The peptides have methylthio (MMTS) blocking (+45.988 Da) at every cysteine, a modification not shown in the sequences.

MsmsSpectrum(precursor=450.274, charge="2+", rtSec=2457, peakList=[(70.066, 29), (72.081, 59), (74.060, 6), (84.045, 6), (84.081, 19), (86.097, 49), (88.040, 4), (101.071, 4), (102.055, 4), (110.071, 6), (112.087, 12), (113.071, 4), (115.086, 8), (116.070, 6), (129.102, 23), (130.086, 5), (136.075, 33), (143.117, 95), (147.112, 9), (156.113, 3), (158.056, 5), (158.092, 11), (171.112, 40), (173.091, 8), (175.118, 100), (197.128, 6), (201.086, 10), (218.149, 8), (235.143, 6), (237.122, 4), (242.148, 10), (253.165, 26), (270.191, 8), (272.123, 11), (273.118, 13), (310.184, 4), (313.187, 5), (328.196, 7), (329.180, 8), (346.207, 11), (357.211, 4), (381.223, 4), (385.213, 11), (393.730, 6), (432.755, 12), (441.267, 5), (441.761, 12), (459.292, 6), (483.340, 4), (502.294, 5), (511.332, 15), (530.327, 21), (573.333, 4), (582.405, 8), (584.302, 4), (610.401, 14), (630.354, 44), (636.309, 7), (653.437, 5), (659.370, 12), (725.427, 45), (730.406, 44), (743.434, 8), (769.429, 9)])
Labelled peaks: 72.081 [immonium V] | 86.097 [immonium L/I] | 88.040 [immonium D] | 112.087 [immonium R-NH3] | 158.092 [y1-NH3] | 175.118 [y1] | 242.148 [GAL internal] | 253.165 [b2-NH3] | 270.191 [b2] | 273.118 [y2-NH3] | 310.184 [b3-NH3] | 381.223 [b4-NH3] | 385.213 [y7-NH3++] | 393.730 [y7++] | 441.267 [p-H2O++] | 441.761 [p-NH3++] | 483.340 [a5] | 502.294 [y4] | 511.332 [b5] | 573.333 [y5] | 582.405 [a6] | 610.401 [b6] | 630.354 [y6] | 725.427 [b7] | 769.429 [y7-NH3]
Candidate peptides:
#1 LRGALVDR | very high
Modified residues: none | Elemental formula: C38H70N14O11 | Share of listed intensity explained: 48% | Bonds covered: 7 of 7 | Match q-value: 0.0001

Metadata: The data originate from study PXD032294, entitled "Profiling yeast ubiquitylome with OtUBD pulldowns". Sample source (organism): Saccharomyces cerevisiae. Conditions of this sample: material: whole cell lysate, affinity pulldown eluate; medium: YPD; time: mid-exponential phase. Proteins were subjected to digestion with trypsin. What were the spectra measured on? Q Exactive.